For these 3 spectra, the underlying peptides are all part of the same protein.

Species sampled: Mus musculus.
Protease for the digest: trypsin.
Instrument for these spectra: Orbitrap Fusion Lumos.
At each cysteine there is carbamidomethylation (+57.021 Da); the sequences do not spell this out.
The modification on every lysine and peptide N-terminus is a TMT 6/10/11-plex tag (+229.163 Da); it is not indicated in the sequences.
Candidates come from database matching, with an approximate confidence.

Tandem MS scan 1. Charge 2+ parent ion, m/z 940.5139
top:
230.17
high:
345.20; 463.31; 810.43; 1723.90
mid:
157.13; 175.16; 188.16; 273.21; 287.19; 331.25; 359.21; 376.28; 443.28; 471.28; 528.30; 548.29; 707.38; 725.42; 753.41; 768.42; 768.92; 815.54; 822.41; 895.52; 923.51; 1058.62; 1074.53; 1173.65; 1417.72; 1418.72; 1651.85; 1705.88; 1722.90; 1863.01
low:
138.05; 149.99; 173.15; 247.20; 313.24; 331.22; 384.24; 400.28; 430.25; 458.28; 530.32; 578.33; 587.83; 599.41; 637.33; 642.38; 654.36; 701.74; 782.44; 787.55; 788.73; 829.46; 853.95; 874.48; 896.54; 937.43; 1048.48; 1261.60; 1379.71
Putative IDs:
1) DLKQDDEDSK, 0.99
Fragment matches:
230.17	tag ion
463.31	y(2)
345.20	b(1)
707.38	y(4)
822.41	y(5)
376.28	y(1)
1417.72	b(8)
1058.62	b(5)
815.54	b(3)
768.42	y(9) 2+
1173.65	b(6)
578.33	y(3)
458.28	b(2)
937.43	y(6)
787.55	a(3)
599.41	int. LKQ

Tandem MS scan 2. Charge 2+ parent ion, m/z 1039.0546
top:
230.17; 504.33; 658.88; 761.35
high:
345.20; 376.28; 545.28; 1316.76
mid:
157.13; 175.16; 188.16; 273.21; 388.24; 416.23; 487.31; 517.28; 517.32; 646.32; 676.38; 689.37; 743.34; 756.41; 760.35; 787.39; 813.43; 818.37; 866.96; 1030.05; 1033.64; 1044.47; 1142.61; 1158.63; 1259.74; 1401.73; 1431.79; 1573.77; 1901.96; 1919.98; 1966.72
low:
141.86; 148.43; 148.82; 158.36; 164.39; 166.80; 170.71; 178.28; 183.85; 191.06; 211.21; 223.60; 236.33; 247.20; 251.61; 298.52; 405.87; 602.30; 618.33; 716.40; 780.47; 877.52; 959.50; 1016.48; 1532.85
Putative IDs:
1) DAETDGPEKGDQK, 0.99
Fragment matches:
230.17	tag ion
761.35	b(5)
504.33	y(2)
658.88	y(8) 2+
1316.76	y(8)
345.20	b(1)
545.28	b(3)
376.28	y(1)
416.23	b(2)
1573.77	b(11)
787.39	b(11) 2+
1030.05	parent-H2O 2+
866.96	y(12) 2+
676.38	y(4)
517.28	a(3)
1033.64	y(5)
1431.79	y(9)
1044.47	b(8)
388.24	a(2)
487.31	y(2)-NH3
1259.74	y(7)
818.37	b(6)
646.32	b(4)
756.41	int. PEKGD
1401.73	b(9)
743.34	b(5)-H2O
1016.48	a(8)
618.33	a(4)
716.40	y(9) 2+

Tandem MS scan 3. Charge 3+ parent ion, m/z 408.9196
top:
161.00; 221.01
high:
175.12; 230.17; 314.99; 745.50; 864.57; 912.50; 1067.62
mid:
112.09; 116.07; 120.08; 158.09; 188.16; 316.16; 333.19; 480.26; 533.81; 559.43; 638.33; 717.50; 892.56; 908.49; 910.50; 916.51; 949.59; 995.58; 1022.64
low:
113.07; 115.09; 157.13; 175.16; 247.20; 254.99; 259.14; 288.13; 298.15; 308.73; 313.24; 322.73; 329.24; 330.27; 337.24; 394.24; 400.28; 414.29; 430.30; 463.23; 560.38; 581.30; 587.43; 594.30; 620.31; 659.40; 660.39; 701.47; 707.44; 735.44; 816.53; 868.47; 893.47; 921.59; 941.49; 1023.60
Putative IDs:
1) KGTFGTR, 0.99
Fragment matches:
230.17	tag ion
175.12	y(1)
864.57	a(4)
745.50	b(3)
717.50	a(3)
949.59	b(5)
638.33	y(6)
158.09	y(1)-NH3
120.08	imm F
892.56	b(4)
559.43	a(1)
480.26	y(4)
333.19	y(3)
316.16	y(3)-NH3
112.09	imm R-NH3
322.73	b(2) 2+
921.59	a(5)
259.14	y(2)-NH3
581.30	y(5)
463.23	y(4)-NH3
587.43	b(1)
620.31	y(6)-H2O

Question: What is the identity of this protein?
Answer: Pumilio homolog 2 (Pum2, Q80U58).

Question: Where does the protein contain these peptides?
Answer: KGTFGTR (113-119), DAETDGPEKGDQK (120-132), DLKQDDEDSK (145-154).

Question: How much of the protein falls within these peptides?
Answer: The sequence coverage is 30 of 1066 residues, equal to 3%.